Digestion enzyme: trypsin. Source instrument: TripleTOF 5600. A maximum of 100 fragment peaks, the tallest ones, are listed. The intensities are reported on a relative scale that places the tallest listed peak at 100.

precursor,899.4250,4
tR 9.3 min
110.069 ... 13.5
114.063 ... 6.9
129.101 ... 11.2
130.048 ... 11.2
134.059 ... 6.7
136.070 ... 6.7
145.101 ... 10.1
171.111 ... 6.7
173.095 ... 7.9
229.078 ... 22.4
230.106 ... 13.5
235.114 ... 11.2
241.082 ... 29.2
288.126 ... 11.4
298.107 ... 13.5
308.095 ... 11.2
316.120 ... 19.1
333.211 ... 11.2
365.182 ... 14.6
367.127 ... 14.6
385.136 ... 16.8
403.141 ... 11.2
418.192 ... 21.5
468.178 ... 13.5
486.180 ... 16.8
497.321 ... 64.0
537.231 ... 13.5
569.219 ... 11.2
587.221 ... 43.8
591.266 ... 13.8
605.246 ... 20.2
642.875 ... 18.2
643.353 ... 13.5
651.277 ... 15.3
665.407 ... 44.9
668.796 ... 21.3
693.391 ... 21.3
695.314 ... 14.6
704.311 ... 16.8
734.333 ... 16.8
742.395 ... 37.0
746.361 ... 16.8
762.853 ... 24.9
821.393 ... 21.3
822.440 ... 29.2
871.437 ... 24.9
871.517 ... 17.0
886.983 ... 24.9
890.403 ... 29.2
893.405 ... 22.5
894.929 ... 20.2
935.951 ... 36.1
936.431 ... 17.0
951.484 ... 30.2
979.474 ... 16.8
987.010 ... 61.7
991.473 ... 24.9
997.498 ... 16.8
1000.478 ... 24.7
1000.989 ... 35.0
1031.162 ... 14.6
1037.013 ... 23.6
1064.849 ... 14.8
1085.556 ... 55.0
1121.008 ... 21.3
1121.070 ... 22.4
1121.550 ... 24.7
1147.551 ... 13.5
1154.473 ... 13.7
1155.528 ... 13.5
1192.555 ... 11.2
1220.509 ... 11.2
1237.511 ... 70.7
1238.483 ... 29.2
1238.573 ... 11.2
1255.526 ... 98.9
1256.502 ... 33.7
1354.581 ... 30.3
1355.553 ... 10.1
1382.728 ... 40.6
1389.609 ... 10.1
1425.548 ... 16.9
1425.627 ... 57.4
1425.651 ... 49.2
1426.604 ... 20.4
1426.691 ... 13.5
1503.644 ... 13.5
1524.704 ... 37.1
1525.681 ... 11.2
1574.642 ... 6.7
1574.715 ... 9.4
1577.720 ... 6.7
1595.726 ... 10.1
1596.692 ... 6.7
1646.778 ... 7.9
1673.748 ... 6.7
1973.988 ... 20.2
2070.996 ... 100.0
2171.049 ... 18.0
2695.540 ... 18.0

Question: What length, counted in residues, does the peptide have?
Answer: Its length is 34 residues.

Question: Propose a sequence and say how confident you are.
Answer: [Acetyl]-ADSSTTPHSNGGTVAVAEEEETPTVPRS[Phospho]PAPPRK (90%); alternatively [Acetyl]-ADSSTTPHSNGGTVAVAEEEETPT[Phospho]VPRSPAPPRK (5%)
The peaks do not settle the modification site.

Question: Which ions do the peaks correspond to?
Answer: Imm-H at 110.069, y1-18 at 129.101, VA internal at 171.111, b2 at 229.078, b3-18 at 298.107, b3 at 316.120, y6(2+) at 333.211, b4-18 at 385.136, b4 at 403.141, b5-18 at 486.180, y4 at 497.321, b12-17(2+) at 569.219, b6-18 at 587.221, b6 at 605.246, y12-98(2+) at 642.875, y11(2+) at 643.353, y6 at 665.407, b14-18(2+) at 668.796, y13-98(2+) at 693.391, b15-18(2+) at 704.311, y13(2+) at 742.395, b16(2+) at 762.853, y15-98(2+) at 822.440, y15(2+) at 871.437, y16-98(2+) at 886.983, precursor-18(4+) at 894.929, y16(2+) at 935.951, y17-98(2+) at 951.484, y18-98(2+) at 987.010, y17-18(2+) at 991.473, y28(3+) at 997.498, y17(2+) at 1000.478, y29(3+) at 1031.162, y30(3+) at 1064.849, y9 at 1085.556, y20(2+) at 1121.070, b12 at 1154.473, b13-18 at 1237.511, b13-17 at 1238.483, b13 at 1255.526, b14 at 1354.581, y12 at 1382.728, b15 at 1425.627, b16 at 1524.704, b17-18 at 1577.720, b17 at 1595.726, y18 at 2070.996

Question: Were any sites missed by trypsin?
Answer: After R27 and R33; 2 in total.